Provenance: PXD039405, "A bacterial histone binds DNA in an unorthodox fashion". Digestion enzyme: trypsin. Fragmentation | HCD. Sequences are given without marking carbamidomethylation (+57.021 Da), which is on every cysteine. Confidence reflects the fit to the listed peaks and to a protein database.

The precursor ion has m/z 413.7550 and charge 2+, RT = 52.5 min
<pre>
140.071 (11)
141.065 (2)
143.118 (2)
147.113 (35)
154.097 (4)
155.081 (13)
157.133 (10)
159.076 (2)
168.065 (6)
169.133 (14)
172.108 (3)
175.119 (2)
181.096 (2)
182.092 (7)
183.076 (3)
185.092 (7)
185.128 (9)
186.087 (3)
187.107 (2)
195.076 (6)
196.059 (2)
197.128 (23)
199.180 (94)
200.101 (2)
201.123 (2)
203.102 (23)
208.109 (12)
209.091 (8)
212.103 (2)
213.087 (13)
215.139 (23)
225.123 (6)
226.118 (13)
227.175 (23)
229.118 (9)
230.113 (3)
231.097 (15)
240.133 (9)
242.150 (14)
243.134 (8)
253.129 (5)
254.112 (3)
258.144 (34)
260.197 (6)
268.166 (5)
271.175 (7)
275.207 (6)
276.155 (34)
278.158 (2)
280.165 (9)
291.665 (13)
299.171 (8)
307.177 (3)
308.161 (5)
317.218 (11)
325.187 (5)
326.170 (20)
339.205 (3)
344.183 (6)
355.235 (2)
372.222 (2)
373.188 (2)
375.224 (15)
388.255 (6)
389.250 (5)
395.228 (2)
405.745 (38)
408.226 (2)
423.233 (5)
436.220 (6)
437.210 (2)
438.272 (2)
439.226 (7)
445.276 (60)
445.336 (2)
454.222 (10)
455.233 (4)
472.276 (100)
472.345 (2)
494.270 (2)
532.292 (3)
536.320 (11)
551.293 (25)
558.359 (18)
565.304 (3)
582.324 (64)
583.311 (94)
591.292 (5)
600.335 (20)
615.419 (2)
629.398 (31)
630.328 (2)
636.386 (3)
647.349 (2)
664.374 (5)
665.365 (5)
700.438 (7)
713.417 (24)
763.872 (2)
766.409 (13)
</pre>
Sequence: LLQPVEK
Probability: 99%
Not ruled out: none found
PTMs: none
Calculated monoisotopic mass: 825.4960 Da
Precursor mass error: -0.7 ppm
Intensity explained: 53%
Protein match: FecR protein domain-containing protein (Bd3031, Q6MIW4)
Observed mass: 825.495 Da
Peak annotations: 147.113 = y1; 169.133 = internal PV-CO; 197.128 = internal PV; 199.180 = a2; 201.123 = internal VE-CO; 226.118 = internal QP; 227.175 = b2; 229.118 = internal VE; 242.150 = internal LQ; 258.144 = y2-H2O; 276.155 = y2; 291.665 = y5-H2O++; 308.161 = internal PVE-H2O; 325.187 = internal QPV; 326.170 = internal PVE; 339.205 = internal LQP; 355.235 = b3; 375.224 = y3; 438.272 = internal LQPV; 472.276 = y4; 582.324 = y5-H2O; 583.311 = y5-NH3; 600.335 = y5; 713.417 = y6